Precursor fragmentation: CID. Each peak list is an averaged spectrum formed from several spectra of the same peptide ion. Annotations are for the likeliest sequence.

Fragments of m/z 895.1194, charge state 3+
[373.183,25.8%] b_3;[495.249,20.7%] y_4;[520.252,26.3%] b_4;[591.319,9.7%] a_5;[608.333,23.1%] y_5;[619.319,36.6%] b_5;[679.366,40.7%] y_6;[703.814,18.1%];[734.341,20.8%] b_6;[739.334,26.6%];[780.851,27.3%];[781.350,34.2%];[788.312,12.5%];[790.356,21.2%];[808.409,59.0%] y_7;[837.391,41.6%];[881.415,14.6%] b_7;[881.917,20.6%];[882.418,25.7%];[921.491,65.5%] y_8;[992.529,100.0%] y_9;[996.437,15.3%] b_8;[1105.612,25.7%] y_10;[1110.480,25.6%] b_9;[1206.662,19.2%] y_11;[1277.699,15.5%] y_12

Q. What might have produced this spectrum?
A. VLC[Carbamidomethyl]FVDFDNPAQATIALEALQGYK
Probability correct: 0.99

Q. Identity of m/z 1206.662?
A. m/z 1206.662 is labelled y_11, which refers to the last 11 residues (TIALEALQGYK), charge 1+.

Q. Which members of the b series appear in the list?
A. b3, b4, b5, b6, b7, b8 and b9.

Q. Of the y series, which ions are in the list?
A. y4, y5, y6, y7, y8, y9, y10, y11 and y12.